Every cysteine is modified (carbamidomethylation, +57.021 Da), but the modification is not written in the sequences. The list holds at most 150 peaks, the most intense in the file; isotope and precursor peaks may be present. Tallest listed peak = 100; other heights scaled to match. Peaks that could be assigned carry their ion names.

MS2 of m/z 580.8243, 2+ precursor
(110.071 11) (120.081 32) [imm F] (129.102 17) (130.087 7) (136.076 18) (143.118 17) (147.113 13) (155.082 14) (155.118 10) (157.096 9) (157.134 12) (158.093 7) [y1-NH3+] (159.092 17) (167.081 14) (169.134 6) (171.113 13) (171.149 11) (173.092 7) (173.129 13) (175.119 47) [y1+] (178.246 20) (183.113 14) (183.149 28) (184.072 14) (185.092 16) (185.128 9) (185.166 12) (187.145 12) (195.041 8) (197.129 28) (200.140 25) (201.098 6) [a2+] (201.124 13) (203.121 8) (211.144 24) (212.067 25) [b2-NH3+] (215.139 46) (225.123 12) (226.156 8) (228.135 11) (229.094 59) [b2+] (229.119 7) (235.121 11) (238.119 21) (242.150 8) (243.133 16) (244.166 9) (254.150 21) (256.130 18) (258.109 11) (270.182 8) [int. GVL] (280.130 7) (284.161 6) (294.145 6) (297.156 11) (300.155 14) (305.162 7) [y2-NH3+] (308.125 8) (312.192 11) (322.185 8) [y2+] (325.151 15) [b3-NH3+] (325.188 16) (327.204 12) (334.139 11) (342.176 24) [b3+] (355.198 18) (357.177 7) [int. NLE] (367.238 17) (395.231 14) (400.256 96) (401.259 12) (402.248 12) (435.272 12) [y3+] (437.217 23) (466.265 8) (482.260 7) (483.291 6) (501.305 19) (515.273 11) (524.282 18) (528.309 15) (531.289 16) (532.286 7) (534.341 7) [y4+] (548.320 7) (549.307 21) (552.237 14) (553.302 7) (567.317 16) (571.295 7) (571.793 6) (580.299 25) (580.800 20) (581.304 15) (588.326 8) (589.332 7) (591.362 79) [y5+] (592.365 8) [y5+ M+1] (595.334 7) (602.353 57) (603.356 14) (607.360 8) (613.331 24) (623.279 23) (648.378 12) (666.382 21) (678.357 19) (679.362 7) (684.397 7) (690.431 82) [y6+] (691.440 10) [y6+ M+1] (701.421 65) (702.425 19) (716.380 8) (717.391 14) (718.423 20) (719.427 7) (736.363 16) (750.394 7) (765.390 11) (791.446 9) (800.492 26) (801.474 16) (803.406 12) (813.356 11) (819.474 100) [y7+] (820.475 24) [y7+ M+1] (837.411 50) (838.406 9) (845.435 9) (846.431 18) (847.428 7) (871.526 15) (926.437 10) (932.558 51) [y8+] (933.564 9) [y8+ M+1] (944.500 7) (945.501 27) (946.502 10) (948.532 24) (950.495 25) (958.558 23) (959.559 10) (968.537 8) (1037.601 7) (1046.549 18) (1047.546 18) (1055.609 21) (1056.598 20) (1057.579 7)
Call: NNLEVGVLFR
Assignment confidence: 99%
Theoretical neutral mass: 1159.6350 Da; Intensity explained: 24%; Cleavages seen: 8 of 9
Probably mixed in: ITVEQWLNR, charge 2, m/z 579.82; its peaks: b2+ 215.14, y3+ 402.25, y4+ 588.33, y5+ 716.38, y7+ 944.50

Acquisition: The sample was sourced from Moorella thermoacetica ATCC 39073. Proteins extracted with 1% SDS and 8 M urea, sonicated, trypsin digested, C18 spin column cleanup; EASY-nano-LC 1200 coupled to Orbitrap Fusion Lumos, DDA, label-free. Enzyme used for proteolysis: trypsin. MS instrument: Orbitrap Fusion Lumos | fragmentation: HCD.